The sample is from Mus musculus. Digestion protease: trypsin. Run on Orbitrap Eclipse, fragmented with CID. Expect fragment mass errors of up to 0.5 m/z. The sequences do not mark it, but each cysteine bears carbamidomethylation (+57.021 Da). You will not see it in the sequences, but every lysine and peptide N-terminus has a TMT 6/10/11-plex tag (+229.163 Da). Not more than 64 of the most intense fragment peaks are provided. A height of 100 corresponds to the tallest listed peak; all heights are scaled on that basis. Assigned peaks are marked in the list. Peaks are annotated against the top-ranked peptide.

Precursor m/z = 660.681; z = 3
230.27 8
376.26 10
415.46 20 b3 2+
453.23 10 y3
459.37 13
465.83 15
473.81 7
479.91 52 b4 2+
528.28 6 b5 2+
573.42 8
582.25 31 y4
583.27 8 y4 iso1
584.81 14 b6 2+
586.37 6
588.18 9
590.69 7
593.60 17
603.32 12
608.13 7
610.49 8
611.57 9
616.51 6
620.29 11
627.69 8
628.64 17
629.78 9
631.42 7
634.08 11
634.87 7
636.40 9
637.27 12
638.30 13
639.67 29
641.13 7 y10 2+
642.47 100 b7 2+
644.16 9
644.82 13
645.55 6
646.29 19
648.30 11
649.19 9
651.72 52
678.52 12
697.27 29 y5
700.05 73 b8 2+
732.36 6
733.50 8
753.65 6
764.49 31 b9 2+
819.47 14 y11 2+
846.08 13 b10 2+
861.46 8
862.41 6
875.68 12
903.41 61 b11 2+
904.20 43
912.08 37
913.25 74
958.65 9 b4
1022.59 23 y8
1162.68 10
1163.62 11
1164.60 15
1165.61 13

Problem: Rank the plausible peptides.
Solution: IKEEPLDDEYDR - 0.99

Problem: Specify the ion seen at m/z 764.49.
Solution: Assignment for m/z 764.49: b9 2+, i.e. the first 9 residues (IKEEPLDDE), charge 2+.

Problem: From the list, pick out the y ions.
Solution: y3, y4, y5, y8, y10 and y11.

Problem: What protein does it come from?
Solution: Zinc finger MYM-type protein 4 (Zmym4, A2A791), residues 249 to 260.

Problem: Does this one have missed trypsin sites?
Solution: Yes, 1: after K2.